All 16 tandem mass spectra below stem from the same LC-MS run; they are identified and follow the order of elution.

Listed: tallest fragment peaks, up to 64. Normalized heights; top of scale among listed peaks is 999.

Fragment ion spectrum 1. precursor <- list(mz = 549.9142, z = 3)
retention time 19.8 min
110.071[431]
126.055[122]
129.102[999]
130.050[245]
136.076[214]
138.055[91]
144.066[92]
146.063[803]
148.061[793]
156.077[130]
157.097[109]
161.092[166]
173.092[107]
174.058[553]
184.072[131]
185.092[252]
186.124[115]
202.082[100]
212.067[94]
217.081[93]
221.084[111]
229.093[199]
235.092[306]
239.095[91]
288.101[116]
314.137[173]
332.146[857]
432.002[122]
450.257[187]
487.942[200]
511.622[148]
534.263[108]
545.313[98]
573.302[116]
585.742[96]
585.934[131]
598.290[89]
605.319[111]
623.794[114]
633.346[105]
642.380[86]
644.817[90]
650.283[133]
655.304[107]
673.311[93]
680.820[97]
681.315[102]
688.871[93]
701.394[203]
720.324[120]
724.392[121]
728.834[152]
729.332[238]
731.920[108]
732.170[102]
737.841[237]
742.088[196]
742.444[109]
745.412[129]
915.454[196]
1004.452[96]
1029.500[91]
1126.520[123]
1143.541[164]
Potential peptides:
- [+42.0106]-MNNGGKAEKENTPSE | confident
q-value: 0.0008
Protein match: RNA-binding protein with multiple splicing (RBPMS, Q93062)
Peak annotations: 148.061 [y1] | 235.092 [y2] | 332.146 [y3] | 1004.452 [y9] | 623.794 [y12++] | 680.820 [y13++] | 737.841 [y14++] | 174.058 [b1] | 288.101 [b2] | 130.050 [y1-H2O] | 217.081 [y2-H2O] | 314.137 [y3-H2O] | 728.834 [y14-H2O++] | 729.332 [y14-NH3++] | 650.283 [b12-NH3++] | 146.063 [a1] | 157.097 [PS-CO internal] | 185.092 [PS internal] | 186.124 [GK internal] | 229.093 [NN internal]

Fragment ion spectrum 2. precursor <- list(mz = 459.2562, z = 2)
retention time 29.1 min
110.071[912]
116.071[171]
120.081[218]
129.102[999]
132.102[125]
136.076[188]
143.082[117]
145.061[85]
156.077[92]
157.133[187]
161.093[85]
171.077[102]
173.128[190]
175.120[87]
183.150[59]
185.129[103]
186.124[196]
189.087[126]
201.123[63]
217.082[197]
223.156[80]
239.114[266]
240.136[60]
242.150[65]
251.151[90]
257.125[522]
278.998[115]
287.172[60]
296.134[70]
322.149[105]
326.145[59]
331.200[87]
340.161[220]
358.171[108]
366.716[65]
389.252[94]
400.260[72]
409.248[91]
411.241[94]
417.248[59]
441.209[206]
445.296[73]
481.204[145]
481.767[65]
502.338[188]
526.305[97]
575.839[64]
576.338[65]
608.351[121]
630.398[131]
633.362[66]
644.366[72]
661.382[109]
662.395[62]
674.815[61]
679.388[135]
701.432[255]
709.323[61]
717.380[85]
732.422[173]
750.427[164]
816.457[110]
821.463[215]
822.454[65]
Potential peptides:
- TDAQILTR | probable
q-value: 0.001
Protein match: Replication factor C subunit 2 (RFC2, P35250)
Peak annotations: 175.120 [y1] | 389.252 [y3] | 502.338 [y4] | 630.398 [y5] | 701.432 [y6] | 816.457 [y7] | 217.082 [b2] | 189.087 [a2]
Probably co-isolated: SGGNAGIAAAYAARK [z=3] - 145.061 [b2] | 608.351 [y5] | 679.388 [y6] | 750.427 [y7] | 821.463 [y8]

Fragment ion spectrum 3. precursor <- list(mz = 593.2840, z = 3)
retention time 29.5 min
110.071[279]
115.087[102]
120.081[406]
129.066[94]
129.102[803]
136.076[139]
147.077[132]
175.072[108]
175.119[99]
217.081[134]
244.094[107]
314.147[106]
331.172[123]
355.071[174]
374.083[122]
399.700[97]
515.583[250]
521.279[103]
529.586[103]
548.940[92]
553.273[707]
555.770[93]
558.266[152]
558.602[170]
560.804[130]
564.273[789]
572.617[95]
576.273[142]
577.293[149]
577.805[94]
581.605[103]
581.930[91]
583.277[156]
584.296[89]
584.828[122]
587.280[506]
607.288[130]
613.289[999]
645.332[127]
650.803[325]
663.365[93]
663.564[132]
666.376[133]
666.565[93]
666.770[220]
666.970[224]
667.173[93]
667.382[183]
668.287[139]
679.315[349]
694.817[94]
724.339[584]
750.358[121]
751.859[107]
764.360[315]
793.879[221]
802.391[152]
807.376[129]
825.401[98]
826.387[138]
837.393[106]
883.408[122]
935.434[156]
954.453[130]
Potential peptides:
- SSRFSGGFGARDYRQS | confident
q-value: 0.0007
Protein match: ATP-dependent RNA helicase DDX3X (DDX3X, O00571)
Peak annotations: 553.273 [y4] | 607.288 [y11++] | 650.803 [y12++] | 724.339 [y13++] | 802.391 [y14++] | 564.273 [y15+++] | 175.072 [b2] | 331.172 [b3] | 679.315 [b7] | 826.387 [b8] | 883.408 [b9] | 954.453 [b10] | 555.770 [b11++] | 613.289 [b12++] | 694.817 [b13++] | 217.081 [y2-NH3] | 807.376 [y6-NH3] | 935.434 [y8-NH3] | 793.879 [y14-NH3++] | 837.393 [y15-NH3++] | 314.147 [b3-NH3] | 764.360 [b14-NH3++] | 147.077 [a2] | 587.280 [parent-H2O+++] | 129.066 [GA internal] | 120.081 [Imm-F] | 136.076 [Imm-Y]

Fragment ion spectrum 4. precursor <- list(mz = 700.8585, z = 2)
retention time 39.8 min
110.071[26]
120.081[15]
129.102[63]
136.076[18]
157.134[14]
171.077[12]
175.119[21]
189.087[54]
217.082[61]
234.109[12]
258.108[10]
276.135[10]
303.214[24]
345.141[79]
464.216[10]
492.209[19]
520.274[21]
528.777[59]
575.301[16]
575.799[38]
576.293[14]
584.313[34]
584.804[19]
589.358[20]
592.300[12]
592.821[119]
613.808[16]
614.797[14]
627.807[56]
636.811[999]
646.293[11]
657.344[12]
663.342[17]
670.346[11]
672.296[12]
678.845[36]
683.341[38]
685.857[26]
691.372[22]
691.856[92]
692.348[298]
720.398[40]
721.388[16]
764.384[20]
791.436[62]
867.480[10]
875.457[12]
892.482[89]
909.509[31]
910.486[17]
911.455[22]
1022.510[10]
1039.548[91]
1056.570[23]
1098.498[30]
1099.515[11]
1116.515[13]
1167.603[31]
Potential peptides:
- SEQFTAMFRRK | confident
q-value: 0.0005
Peak annotations: 303.214 [y2] | 909.509 [y7] | 1056.570 [y8] | 592.821 [y9++] | 657.344 [y10++] | 217.082 [b2] | 345.141 [b3] | 492.209 [b4] | 1098.498 [b9] | 627.807 [b10++] | 129.102 [y1-H2O] | 589.358 [y4-NH3] | 720.398 [y5-NH3] | 791.436 [y6-NH3] | 892.482 [y7-NH3] | 1039.548 [y8-NH3] | 520.274 [y8-NH3++] | 1167.603 [y9-NH3] | 584.313 [y9-NH3++] | 189.087 [a2] | 464.216 [a4] | 691.856 [parent-H2O++] | 692.348 [parent-NH3++] | 258.108 [EQ internal] | 276.135 [QF internal] | 120.081 [Imm-F]

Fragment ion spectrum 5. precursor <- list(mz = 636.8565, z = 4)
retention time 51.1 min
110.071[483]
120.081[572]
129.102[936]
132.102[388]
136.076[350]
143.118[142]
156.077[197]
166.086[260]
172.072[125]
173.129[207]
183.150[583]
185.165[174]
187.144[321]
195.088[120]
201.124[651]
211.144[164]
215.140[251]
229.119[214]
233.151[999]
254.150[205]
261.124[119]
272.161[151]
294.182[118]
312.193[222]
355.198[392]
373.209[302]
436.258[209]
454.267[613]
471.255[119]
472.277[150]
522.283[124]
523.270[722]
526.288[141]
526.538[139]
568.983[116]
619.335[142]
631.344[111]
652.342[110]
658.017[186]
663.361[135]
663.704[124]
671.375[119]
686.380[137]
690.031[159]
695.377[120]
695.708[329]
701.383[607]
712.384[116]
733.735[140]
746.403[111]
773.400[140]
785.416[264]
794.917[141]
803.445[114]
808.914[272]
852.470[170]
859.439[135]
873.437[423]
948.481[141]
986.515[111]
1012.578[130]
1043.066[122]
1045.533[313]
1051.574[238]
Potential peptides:
- HGKFHGTVKAENGKLVINGNPITI | probable
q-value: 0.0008
Protein match: Glyceraldehyde-3-phosphate dehydrogenase (GAPDH, P04406)
Peak annotations: 132.102 [y1] | 233.151 [y2] | 195.088 [b2] | 355.198 [b10+++] | 746.403 [b14++] | 852.470 [b16++] | 663.361 [b19+++] | 1051.574 [b20++] | 701.383 [b20+++] | 733.735 [b21+++] | 215.140 [y2-H2O] | 1043.066 [b20-NH3++] | 294.182 [PIT-H2O internal] | 312.193 [PIT internal] | 110.071 [Imm-H] | 120.081 [Imm-F]

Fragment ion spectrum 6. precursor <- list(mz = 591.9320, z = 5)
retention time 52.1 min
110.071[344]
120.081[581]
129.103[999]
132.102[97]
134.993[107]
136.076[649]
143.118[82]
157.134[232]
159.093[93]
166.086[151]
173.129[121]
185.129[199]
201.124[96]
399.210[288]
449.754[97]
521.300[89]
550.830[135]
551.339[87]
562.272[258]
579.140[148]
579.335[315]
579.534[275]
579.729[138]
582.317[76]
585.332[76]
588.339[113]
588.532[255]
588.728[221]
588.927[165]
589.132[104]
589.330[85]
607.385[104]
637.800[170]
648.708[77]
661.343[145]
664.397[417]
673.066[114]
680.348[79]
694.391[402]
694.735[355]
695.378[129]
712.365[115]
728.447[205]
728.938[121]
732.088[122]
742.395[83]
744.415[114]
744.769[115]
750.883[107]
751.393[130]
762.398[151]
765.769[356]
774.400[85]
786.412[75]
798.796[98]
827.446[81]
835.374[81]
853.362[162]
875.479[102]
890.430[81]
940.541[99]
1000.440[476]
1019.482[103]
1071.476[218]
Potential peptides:
- RNQYVTLHDM[+15.9949]ILKNIEKIKRPRSS | probable
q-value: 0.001
Protein match: Proteasome activator complex subunit 3 (PSME3, P61289)
Peak annotations: 550.830 [y9++] | 664.397 [y11++] | 728.447 [y12++] | 648.708 [y16+++] | 694.391 [y17+++] | 732.088 [y18+++] | 765.769 [y19+++] | 798.796 [y20+++] | 399.210 [b3] | 562.272 [b4] | 661.343 [b5] | 762.398 [b6] | 875.479 [b7] | 637.800 [b10++] | 750.883 [b12++] | 588.339 [parent-H2O^5] | 588.532 [parent-NH3^5] | 110.071 [Imm-H] | 136.076 [Imm-Y] | 588.728 [parent-NH3^5 iso1] | 588.927 [parent-NH3^5 iso2] | 589.132 [parent-NH3^5 iso3]

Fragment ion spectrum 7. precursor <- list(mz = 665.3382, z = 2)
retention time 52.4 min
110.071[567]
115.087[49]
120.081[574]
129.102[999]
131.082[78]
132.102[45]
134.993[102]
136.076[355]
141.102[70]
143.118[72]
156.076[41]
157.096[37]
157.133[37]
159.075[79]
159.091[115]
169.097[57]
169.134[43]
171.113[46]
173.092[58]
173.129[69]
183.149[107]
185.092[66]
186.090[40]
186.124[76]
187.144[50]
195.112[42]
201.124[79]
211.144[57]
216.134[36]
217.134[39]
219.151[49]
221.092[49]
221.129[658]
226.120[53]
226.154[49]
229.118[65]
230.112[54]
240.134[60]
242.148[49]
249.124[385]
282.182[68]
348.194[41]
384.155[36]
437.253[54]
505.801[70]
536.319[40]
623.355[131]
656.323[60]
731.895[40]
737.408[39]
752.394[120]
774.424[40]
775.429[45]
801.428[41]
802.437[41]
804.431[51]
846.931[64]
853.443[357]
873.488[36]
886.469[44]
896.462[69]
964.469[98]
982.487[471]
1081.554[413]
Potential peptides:
- TFVETESVRYV | confident
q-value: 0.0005
Protein match: Coatomer subunit delta (ARCN1, P48444)
Peak annotations: 437.253 [y3] | 536.319 [y4] | 623.355 [y5] | 752.394 [y6] | 853.443 [y7] | 982.487 [y8] | 1081.554 [y9] | 249.124 [b2] | 348.194 [b3] | 964.469 [y8-H2O] | 221.129 [a2] | 201.124 [VE-CO internal] | 229.118 [VE internal] | 120.081 [Imm-F] | 136.076 [Imm-Y]

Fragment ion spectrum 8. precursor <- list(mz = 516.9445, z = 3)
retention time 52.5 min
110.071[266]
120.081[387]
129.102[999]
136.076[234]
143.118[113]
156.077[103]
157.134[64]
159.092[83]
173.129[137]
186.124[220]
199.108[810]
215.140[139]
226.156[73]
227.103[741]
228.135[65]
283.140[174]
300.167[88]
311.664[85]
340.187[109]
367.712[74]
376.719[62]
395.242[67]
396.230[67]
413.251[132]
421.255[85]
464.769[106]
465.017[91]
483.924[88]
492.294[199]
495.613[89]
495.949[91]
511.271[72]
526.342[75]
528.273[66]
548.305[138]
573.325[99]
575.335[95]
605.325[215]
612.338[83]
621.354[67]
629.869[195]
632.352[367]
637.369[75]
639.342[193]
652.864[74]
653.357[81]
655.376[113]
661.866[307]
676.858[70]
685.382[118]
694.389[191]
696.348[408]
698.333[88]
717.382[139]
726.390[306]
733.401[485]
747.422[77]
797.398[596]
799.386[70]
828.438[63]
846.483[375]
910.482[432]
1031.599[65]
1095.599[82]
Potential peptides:
- PELNGKLTGM[+15.9949]AFRV | confident
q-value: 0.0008
Peak annotations: 421.255 [y3] | 492.294 [y4] | 696.348 [y6] | 797.398 [y7] | 1095.599 [y10] | 548.305 [y10++] | 605.325 [y11++] | 661.866 [y12++] | 726.390 [y13++] | 227.103 [b2] | 340.187 [b3] | 639.342 [b6] | 376.719 [b7++] | 575.335 [y5-CH4SO] | 632.352 [y6-CH4SO] | 733.401 [y7-CH4SO] | 846.483 [y8-CH4SO] | 1031.599 [y10-CH4SO] | 573.325 [y11-CH4SO++] | 629.869 [y12-CH4SO++] | 652.864 [y12-H2O++] | 653.357 [y12-NH3++] | 694.389 [y13-CH4SO++] | 717.382 [y13-H2O++] | 311.664 [b6-NH3++] | 367.712 [b7-H2O++] | 199.108 [a2] | 495.613 [parent-CH4SO+++] | 511.271 [parent-NH3+++] | 186.124 [GK internal] | 215.140 [LT internal] | 228.135 [LN internal] | 300.167 [NGK internal] | 413.251 [LNGK internal] | 120.081 [Imm-F] | 495.949 [parent-CH4SO+++ iso1]

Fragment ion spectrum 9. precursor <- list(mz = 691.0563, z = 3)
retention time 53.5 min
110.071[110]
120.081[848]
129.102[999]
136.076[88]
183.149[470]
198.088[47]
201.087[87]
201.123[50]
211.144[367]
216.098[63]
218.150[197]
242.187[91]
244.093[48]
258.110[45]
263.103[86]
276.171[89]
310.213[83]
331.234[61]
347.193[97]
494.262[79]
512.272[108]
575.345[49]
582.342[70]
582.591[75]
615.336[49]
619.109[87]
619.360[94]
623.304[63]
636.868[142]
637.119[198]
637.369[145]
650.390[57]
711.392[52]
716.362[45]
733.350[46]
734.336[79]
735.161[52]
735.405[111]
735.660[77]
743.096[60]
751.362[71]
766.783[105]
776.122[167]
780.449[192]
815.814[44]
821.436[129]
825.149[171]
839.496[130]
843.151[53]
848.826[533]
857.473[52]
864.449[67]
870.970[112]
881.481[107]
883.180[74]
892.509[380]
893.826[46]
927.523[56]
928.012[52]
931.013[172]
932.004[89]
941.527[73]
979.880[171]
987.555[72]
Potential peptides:
- PLVSDPKRTIAQDYGVLKA | probable
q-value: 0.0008
Protein match: Peroxiredoxin-1 (PRDX1, Q06830)
Peak annotations: 218.150 [y2] | 331.234 [y3] | 650.390 [y6] | 780.449 [y14++] | 881.481 [y16++] | 931.013 [y17++] | 987.555 [y18++] | 211.144 [b2] | 310.213 [b3] | 512.272 [b5] | 711.392 [b13++] | 821.436 [b15++] | 870.970 [b16++] | 201.123 [y2-NH3] | 494.262 [b5-H2O] | 183.149 [a2] | 136.076 [Imm-Y]

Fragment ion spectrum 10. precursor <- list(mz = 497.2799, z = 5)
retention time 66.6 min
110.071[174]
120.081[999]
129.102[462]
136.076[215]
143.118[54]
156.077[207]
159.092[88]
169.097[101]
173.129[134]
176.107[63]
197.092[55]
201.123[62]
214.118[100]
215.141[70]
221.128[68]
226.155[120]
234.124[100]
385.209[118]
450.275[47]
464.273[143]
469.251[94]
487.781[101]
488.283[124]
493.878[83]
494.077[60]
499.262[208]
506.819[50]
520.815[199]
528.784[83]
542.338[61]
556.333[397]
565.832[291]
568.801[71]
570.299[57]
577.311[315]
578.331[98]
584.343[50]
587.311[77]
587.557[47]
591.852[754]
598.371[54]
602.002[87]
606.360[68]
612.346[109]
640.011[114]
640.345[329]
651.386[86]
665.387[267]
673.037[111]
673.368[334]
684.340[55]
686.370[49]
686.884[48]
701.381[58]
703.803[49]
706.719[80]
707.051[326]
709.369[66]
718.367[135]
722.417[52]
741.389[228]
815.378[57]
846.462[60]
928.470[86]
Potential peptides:
- TRTRIEGLLAAFPKLMNTGKQH | confident
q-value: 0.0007
Protein match: Coatomer subunit delta (ARCN1, P48444)
Peak annotations: 156.077 [y1] | 469.251 [y4] | 570.299 [y5] | 684.340 [y6] | 815.378 [y7] | 928.470 [y8] | 528.784 [y9++] | 577.311 [y10++] | 385.209 [y10+++] | 686.370 [y12++] | 464.273 [b8++] | 520.815 [b9++] | 556.333 [b10++] | 591.852 [b11++] | 665.387 [b12++] | 568.801 [y10-NH3++] | 493.878 [parent-NH3^5] | 226.155 [PK internal] | 110.071 [Imm-H] | 120.081 [Imm-F] | 494.077 [parent-NH3^5 iso1]

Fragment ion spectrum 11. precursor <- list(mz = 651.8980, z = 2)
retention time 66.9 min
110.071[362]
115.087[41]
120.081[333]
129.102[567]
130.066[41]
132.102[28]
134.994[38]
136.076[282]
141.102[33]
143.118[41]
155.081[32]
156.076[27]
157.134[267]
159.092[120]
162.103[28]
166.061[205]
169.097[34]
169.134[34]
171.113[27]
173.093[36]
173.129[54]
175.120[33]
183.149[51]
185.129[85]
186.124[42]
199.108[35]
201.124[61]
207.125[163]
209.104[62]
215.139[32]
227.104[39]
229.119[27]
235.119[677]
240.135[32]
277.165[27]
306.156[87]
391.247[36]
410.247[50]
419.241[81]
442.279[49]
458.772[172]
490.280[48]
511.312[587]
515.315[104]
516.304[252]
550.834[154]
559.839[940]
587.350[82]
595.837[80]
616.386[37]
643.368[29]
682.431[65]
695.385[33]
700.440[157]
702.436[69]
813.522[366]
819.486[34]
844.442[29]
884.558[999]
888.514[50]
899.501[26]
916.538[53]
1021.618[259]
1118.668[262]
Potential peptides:
- ALPHAILRLDLA | confident
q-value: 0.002
Peak annotations: 587.350 [y5] | 700.440 [y6] | 813.522 [y7] | 884.558 [y8] | 1021.618 [y9] | 511.312 [y9++] | 1118.668 [y10] | 559.839 [y10++] | 616.386 [y11++] | 185.129 [b2] | 419.241 [b4] | 490.280 [b5] | 550.834 [b10++] | 682.431 [y6-H2O] | 157.134 [a2] | 391.247 [a4] | 201.124 [LD-CO internal] | 207.125 [PH-CO internal] | 209.104 [HA internal] | 229.119 [LD internal] | 235.119 [PH internal] | 306.156 [PHA internal] | 110.071 [Imm-H]

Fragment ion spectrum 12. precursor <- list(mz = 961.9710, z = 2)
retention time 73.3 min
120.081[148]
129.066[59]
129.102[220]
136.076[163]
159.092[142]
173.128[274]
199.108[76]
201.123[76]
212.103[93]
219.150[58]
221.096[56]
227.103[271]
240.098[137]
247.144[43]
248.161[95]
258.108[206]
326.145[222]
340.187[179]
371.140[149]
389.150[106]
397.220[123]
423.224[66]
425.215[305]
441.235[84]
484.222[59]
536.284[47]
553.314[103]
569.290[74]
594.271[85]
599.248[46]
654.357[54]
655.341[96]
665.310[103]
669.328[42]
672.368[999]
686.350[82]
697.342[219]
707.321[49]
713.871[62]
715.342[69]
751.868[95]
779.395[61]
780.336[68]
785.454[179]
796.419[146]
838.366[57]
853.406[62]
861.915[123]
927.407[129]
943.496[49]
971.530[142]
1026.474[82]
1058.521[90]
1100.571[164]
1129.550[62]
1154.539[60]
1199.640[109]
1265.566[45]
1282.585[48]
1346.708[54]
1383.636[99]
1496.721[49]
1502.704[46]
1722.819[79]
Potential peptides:
- TVPELTQQVFDAKNMMA | confident
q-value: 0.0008
Protein match: Tubulin beta chain (TUBB, P07437)
Peak annotations: 221.096 [y2] | 594.271 [y5] | 665.310 [y6] | 780.336 [y7] | 927.407 [y8] | 1026.474 [y9] | 1154.539 [y10] | 1282.585 [y11] | 1383.636 [y12] | 1496.721 [y13] | 1722.819 [y15] | 861.915 [y15++] | 201.123 [b2] | 1265.566 [y11-NH3] | 853.406 [y15-NH3++] | 173.128 [a2] | 340.187 [PEL internal] | 441.235 [PELT internal] | 569.290 [PELTQ internal] | 120.081 [Imm-F]
Probably co-isolated: EQMLNVQNKNSSYFVEWIPNNVKT [z=3] - 248.161 [y2] | 258.108 [b2] | 389.150 [b3] | 672.368 [y6] | 715.342 [b6] | 785.454 [y7] | 971.530 [y8] | 1100.571 [y9] | 1199.640 [y10] | 1346.708 [y11]

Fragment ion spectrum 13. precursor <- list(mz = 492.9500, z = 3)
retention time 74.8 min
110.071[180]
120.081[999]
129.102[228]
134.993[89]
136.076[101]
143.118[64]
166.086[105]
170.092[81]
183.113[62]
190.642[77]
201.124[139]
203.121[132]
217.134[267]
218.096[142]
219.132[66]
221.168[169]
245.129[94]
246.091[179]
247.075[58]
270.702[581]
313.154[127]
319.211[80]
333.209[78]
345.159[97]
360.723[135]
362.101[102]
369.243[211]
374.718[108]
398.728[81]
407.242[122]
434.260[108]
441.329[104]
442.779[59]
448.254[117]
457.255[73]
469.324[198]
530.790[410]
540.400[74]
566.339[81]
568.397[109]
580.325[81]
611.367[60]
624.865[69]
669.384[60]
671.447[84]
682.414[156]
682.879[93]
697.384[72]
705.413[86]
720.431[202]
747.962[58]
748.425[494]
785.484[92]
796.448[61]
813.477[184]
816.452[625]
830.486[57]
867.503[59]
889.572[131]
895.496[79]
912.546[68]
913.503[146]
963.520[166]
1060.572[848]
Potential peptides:
- LDDMISTLKKISI | probable
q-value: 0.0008
Protein match: T-complex protein 1 subunit gamma (CCT3, P49368)
Peak annotations: 219.132 [y2] | 889.572 [y8] | 624.865 [y11++] | 201.124 [a2]
Probably co-isolated: RKLAVNMVPFPRLHFF [z=4] - 166.086 [y1] | 313.154 [y2] | 469.324 [b4] | 568.397 [b5] | 813.477 [b7] | 816.452 [y6] | 912.546 [b8] | 963.520 [y7] | 1060.572 [y8]

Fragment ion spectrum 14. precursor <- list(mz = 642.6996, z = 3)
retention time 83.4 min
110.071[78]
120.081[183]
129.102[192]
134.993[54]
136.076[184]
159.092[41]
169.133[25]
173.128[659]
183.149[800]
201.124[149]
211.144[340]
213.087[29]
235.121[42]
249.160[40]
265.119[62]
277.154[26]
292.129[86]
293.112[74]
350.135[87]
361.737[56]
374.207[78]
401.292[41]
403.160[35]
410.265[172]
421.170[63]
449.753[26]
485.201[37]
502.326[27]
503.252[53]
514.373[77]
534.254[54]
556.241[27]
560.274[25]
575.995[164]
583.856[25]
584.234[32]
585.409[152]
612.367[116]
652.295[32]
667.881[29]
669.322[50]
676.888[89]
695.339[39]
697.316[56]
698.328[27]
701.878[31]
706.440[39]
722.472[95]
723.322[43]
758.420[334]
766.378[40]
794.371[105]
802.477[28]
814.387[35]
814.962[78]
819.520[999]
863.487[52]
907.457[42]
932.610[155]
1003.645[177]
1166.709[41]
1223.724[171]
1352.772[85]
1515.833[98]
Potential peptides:
- TVPIYEGYALPHAILRL | confident
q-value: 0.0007
Peak annotations: 401.292 [y3] | 514.373 [y4] | 585.409 [y5] | 722.472 [y6] | 361.737 [y6++] | 819.520 [y7] | 410.265 [y7++] | 932.610 [y8] | 1003.645 [y9] | 502.326 [y9++] | 1166.709 [y10] | 583.856 [y10++] | 1223.724 [y11] | 612.367 [y11++] | 1352.772 [y12] | 676.888 [y12++] | 1515.833 [y13] | 758.420 [y13++] | 814.962 [y14++] | 863.487 [y15++] | 575.995 [y15+++] | 201.124 [b2] | 667.881 [y12-H2O++] | 173.128 [a2] | 183.149 [PI-CO internal] | 211.144 [PI internal] | 235.121 [PH internal] | 249.160 [IY-CO internal] | 265.119 [YE-CO internal] | 277.154 [IY internal] | 292.129 [GYA internal] | 293.112 [YE internal] | 350.135 [YEG internal] | 374.207 [PIY internal] | 421.170 [EGYA internal] | 503.252 [PIYE internal] | 560.274 [PIYEG internal] | 110.071 [Imm-H] | 136.076 [Imm-Y]

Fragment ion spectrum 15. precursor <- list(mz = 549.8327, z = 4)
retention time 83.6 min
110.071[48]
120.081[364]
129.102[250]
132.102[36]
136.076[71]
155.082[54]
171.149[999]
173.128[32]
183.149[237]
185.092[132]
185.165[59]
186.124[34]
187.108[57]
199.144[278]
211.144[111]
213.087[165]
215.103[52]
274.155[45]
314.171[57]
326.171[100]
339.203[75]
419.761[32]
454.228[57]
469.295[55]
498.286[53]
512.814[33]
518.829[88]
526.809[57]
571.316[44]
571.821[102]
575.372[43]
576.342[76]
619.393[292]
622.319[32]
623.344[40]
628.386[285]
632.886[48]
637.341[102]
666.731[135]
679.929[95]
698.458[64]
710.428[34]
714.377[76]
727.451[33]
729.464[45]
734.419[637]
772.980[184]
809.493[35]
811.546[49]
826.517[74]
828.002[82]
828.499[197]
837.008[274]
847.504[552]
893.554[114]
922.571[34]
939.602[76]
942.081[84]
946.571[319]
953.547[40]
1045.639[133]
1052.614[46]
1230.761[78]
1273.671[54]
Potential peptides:
- VVDPIQSVKGKVVIDAFRLI | confident
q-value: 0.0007
Protein match: 26S proteasome non-ATPase regulatory subunit 14 (PSMD14, O00487)
Peak annotations: 132.102 [y1] | 619.393 [y5] | 734.419 [y6] | 847.504 [y7] | 946.571 [y8] | 1045.639 [y9] | 1230.761 [y11] | 679.929 [y12++] | 729.464 [y13++] | 772.980 [y14++] | 837.008 [y15++] | 893.554 [y16++] | 942.081 [y17++] | 628.386 [y17+++] | 666.731 [y18+++] | 199.144 [b2] | 314.171 [b3] | 576.342 [b11++] | 828.002 [y15-H2O++] | 828.499 [y15-NH3++] | 171.149 [a2] | 183.149 [PI-CO internal] | 185.092 [DP-CO internal] | 186.124 [KG internal] | 187.108 [SV internal] | 211.144 [PI internal] | 213.087 [DP internal] | 215.103 [VD internal] | 326.171 [DPI internal] | 339.203 [PIQ internal] | 454.228 [DPIQ internal] | 120.081 [Imm-F]

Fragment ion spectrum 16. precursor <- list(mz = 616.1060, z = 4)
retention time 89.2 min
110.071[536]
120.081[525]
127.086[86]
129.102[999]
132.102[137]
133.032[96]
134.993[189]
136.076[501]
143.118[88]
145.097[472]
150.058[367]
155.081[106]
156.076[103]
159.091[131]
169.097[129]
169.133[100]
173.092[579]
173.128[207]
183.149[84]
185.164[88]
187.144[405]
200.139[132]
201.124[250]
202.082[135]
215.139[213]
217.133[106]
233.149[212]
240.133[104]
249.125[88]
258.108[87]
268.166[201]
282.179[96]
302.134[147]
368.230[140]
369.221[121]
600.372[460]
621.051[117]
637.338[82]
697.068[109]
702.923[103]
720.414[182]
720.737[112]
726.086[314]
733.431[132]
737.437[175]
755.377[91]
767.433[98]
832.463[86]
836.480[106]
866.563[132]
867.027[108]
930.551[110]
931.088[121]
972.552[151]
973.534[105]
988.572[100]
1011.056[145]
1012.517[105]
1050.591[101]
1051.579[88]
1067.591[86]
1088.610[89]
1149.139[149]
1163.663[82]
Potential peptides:
- ATISNDGATILKLLDVVHPAAKTL | probable
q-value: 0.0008
Protein match: T-complex protein 1 subunit eta (CCT7, Q99832)
Peak annotations: 132.102 [y1] | 233.149 [y2] | 600.372 [y6] | 737.437 [y7] | 369.221 [y7++] | 1050.591 [y10] | 1163.663 [y11] | 702.923 [y13++] | 930.551 [y18++] | 697.068 [y20+++] | 1088.610 [y21++] | 726.086 [y21+++] | 173.092 [b2] | 215.139 [y2-H2O] | 720.414 [y7-NH3] | 155.081 [b2-H2O] | 268.166 [b3-H2O] | 145.097 [a2] | 240.133 [PAA internal] | 368.230 [PAAK internal] | 110.071 [Imm-H]

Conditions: Species listed for the study: Escherichia coli and Homo sapiens. A549 cells infected with Salmonella enterica; MAPP proteasome-peptide isolation, proteasome pull-down and whole-cell extract; trypsin digestion for shotgun; label-free LC-MS/MS on Orbitrap Exploris 480. Sample conditions: strain: A549; material: cells. No protease was used to prepare these peptides. The instrument was Orbitrap Exploris 480, and the fragmentation method was HCD.